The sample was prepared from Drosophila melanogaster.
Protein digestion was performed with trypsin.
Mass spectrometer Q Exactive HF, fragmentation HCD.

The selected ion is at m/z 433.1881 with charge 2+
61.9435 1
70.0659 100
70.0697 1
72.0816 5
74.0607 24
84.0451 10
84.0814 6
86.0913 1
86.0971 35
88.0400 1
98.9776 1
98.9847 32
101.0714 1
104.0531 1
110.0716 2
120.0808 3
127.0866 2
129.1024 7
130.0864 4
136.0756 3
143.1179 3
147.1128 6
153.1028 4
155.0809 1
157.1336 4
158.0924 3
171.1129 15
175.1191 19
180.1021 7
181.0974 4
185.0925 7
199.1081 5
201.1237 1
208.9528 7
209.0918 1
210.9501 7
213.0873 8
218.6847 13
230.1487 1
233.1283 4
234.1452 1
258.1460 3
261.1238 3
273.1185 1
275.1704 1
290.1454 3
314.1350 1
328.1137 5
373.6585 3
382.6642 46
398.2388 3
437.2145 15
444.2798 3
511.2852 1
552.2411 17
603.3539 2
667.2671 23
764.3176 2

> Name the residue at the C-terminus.
R = arginine.

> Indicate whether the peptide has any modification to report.
The answer is no.

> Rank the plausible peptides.
TPDDFDR - 0.99

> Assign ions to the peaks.
70.07,imm. P
74.06,a1
88.04,imm. D
120.08,imm. F
158.09,y1-17
171.11,a2
175.12,y1
181.10,b2-18
185.09,int PD-28
199.11,b2
213.09,int PD
273.12,y2-17
290.15,y2
314.14,b3
328.11,int PDD
373.66,y6-18(2+)
382.66,y6(2+)
437.21,y3
552.24,y4
667.27,y5
764.32,y6

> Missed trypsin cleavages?
None were missed.

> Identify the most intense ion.
m/z 70.0659 is due to imm. P, that is, the immonium ion of proline.

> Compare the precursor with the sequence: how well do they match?
Theoretical m/z 433.1880; mass error +0.3 ppm.

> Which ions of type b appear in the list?
b2 and b3.